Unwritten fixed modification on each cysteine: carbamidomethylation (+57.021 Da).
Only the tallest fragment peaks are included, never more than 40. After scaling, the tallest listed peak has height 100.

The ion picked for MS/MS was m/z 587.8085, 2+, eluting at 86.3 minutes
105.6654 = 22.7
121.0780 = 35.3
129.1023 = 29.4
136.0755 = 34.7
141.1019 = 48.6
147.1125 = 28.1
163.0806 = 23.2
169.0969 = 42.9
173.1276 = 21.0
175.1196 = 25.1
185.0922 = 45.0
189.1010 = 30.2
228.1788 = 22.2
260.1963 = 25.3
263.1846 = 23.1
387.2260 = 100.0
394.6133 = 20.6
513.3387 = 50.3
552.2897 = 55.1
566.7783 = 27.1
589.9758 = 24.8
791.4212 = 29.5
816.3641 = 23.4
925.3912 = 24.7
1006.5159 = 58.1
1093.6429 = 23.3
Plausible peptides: {"APSQDYPGVLK": 0.99}
Chemical formula: C53H83N13O17
Precursor error: -0.5 ppm
Share of listed intensity explained: 50%
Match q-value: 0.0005
Organism: Physcomitrium patens
Neutral mass: 1173.602 Da
Stretches of unproven order: S3-Q4, D5-Y6, P7-V9
Fragment annotation:
- 1006.5159: y9
- 552.2897: y10(2+)
- 513.3387: y5
- 141.1019: a2
- 185.0922: int PS
- 169.0969: b2
- 136.0755: Y immonium
- 791.4212: y7
- 129.1023: y1-18
- 147.1125: y1
- 260.1963: y2

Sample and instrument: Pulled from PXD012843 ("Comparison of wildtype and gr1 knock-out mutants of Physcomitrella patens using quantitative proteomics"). The specimen is from Physcomitrium patens. 15N metabolic labelling of protonema, mill homogenisation, SDS extraction, FASP tryptic digestion; nanoLC C18 50 cm gradient on Q Exactive Plus, positive mode, top-12 HCD data-dependent acquisition. The sample: material: protonema; treatment: high light; time: 1 h; mixed genotypes: wild type background (plastid roGFP2 sensor line) and gr1 knockout. The enzyme used for digestion was trypsin. The fragments were produced by HCD.